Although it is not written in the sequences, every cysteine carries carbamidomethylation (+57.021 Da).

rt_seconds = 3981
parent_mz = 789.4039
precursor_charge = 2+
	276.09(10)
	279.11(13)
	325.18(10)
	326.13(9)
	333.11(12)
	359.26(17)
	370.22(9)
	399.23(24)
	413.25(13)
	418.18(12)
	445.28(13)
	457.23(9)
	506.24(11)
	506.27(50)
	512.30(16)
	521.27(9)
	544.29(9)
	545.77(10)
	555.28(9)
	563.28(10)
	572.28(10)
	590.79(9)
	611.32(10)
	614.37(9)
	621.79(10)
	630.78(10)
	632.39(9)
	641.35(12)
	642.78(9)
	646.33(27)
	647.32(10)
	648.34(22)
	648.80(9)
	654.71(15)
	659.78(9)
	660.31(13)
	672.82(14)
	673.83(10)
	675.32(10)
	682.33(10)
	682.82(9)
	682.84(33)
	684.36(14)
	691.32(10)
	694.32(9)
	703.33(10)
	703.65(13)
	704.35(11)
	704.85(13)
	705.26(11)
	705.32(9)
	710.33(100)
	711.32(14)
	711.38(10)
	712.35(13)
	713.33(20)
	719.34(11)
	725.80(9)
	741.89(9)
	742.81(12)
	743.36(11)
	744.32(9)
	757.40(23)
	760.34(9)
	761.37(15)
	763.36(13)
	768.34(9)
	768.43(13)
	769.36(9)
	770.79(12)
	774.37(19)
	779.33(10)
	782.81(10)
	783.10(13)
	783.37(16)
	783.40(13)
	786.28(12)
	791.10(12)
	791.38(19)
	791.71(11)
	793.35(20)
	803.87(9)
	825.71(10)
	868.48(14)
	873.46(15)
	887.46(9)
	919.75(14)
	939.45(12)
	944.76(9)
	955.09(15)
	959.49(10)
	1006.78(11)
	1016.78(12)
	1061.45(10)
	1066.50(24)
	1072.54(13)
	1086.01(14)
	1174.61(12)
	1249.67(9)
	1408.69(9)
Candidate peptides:
1) AVVELENIGM(ox)PFSR (confidence 90%)
Elemental formula: C69H112N18O22S
Theoretical neutral mass: 1576.7919 Da
Explained intensity: 23%
Backbone bonds with an ion: 6 of 13
Peak annotations: 506.27 -> y_4; 710.33 -> y_6; 1066.50 -> y_9; 704.35 -> y_12 2+; 399.23 -> b_4; 512.30 -> b_5; 641.35 -> b_6; 868.48 -> b_8; 1072.54 -> b_10; 646.33 -> y_6-CH4SO; 873.46 -> y_8-CH4SO; 704.85 -> y_12 2+ isotope

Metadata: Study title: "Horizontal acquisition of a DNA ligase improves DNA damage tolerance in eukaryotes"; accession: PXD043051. The sample was obtained from Adineta vaga. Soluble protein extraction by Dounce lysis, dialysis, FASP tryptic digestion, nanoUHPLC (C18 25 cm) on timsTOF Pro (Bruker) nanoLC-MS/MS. The sample: material: whole animal soluble protein extract. Proteins were cut into peptides with trypsin. Recorded on timsTOF Pro.